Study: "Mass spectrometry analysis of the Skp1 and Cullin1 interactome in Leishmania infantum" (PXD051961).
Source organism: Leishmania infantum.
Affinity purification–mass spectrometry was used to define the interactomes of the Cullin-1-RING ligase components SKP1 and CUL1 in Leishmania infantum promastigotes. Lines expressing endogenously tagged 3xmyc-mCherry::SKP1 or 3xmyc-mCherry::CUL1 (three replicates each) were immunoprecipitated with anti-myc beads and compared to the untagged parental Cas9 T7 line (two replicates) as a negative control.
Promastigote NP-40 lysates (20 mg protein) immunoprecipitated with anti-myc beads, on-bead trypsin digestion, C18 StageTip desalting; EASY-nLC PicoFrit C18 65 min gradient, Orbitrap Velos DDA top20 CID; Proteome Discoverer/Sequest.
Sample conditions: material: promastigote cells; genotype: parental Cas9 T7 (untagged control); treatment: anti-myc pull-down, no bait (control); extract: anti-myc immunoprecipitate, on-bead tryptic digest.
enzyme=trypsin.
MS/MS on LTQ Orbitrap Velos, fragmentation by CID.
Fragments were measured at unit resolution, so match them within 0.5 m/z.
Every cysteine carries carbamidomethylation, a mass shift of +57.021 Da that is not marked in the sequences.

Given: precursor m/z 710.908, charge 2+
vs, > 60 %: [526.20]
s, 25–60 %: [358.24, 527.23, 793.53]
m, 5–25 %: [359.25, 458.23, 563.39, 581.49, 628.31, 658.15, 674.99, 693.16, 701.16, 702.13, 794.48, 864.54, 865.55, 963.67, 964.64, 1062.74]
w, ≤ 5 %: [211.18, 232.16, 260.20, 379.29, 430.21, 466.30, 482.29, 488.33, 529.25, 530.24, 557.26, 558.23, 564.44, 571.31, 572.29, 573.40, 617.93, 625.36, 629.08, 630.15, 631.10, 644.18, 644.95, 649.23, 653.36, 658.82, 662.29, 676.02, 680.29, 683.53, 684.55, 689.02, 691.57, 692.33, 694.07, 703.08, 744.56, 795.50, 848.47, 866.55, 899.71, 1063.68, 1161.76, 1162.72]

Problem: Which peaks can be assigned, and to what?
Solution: 232.16: a2, 260.20: b2, 359.25: b3, 430.21: a4, 458.23: b4, 488.33: y4, 557.26: b5, 581.49: y11++, 625.36: y5, 628.31: b6, 702.13: p-H2O++, 793.53: y7, 794.48: y7 13C, 864.54: y8, 865.55: y8 13C, 963.67: y9, 964.64: y9 13C, 1062.74: y10, 1063.68: y10 13C, 1161.76: y11, 1162.72: y11 13C

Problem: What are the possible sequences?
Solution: CVVVVAPAHVITR, probability 99%